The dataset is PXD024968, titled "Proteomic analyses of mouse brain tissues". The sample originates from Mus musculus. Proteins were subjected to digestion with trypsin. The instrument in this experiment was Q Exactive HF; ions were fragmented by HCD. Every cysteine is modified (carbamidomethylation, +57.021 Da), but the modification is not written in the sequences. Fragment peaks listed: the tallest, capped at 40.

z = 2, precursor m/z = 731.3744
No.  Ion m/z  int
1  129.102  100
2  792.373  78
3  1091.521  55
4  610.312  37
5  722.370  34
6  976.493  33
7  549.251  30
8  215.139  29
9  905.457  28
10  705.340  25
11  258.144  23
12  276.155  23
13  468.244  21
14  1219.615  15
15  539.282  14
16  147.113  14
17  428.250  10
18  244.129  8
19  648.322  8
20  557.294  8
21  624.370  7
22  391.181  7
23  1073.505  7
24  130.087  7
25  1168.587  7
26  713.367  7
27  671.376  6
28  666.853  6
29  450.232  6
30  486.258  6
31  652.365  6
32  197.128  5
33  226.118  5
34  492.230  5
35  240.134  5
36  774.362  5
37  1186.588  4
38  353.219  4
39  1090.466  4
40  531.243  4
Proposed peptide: EIKDAISGVGTDEK
Posterior probability: 0.99
Mods: none; Monoisotopic mass: 1460.7359 Da; Mass error: -1.1 ppm; Explained intensity: 94%; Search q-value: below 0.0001; Neutral mass: 1460.734 Da; Order not shown by the fragments: none
Explained peaks:
y1-H2O: 129.10
y1-NH3: 130.09
y1: 147.11
a2: 215.14
int. KD: 244.13
y2-H2O: 258.14
y2: 276.16
b3-H2O: 353.22
y3: 391.18
int. IKDA: 428.25
b4-H2O: 468.24
b4: 486.26
y4: 492.23
y5-H2O: 531.24
b5-H2O: 539.28
y5: 549.25
b5: 557.29
y12++: 610.31
y6: 648.32
b6-H2O: 652.37
y13++: 666.85
y7: 705.34
prec-H2O++: 722.37
y8-H2O: 774.36
y8: 792.37
y9: 905.46
y10: 976.49
y11-H2O: 1073.51
y11: 1091.52
b12-H2O: 1168.59
b12: 1186.59
y12: 1219.62